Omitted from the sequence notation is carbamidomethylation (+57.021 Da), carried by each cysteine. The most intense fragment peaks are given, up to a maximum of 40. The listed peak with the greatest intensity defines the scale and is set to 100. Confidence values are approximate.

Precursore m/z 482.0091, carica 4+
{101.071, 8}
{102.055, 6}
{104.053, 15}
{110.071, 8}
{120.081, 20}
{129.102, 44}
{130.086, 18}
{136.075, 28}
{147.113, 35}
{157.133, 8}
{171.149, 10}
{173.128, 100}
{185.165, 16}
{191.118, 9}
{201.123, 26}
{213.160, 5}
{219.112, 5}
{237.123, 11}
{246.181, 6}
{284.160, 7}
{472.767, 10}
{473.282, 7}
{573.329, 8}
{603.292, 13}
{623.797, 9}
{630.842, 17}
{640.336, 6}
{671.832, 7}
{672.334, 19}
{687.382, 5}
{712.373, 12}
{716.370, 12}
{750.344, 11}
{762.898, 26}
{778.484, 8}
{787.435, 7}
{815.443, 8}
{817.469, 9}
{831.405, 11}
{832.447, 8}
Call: TVSITYDAEKTNVDKLK (0.99)
Modified residues: none
Share of listed intensity explained: 55%
Cleavages seen: 7 of 16
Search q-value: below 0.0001
Residues the ladder does not order: T1-V2, S3-I4, A8-K10, T11-L16
Peak assignments:
{101.071, 8} = unassigned
{102.055, 6} = Imm-E
{104.053, 15} = unassigned
{110.071, 8} = unassigned
{120.081, 20} = unassigned
{129.102, 44} = y1-H2O+
{130.086, 18} = y1-NH3+
{136.075, 28} = Imm-Y
{147.113, 35} = y1+
{157.133, 8} = unassigned
{171.149, 10} = unassigned
{173.128, 100} = a2+
{185.165, 16} = unassigned
{191.118, 9} = unassigned
{201.123, 26} = b2+
{213.160, 5} = unassigned
{219.112, 5} = unassigned
{237.123, 11} = unassigned
{246.181, 6} = unassigned
{284.160, 7} = unassigned
{472.767, 10} = unassigned
{473.282, 7} = unassigned
{573.329, 8} = y10++
{603.292, 13} = unassigned
{623.797, 9} = unassigned
{630.842, 17} = y11++
{640.336, 6} = unassigned
{671.832, 7} = unassigned
{672.334, 19} = unassigned
{687.382, 5} = unassigned
{712.373, 12} = y12++
{716.370, 12} = unassigned
{750.344, 11} = unassigned
{762.898, 26} = y13++
{778.484, 8} = unassigned
{787.435, 7} = unassigned
{815.443, 8} = unassigned
{817.469, 9} = y7+
{831.405, 11} = unassigned
{832.447, 8} = unassigned

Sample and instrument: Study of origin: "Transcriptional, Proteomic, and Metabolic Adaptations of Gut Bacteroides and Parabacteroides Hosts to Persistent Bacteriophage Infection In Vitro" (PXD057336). The proteins underwent trypsin digestion. The fragmentation method was HCD, and the measurements were made on Orbitrap Exploris 480.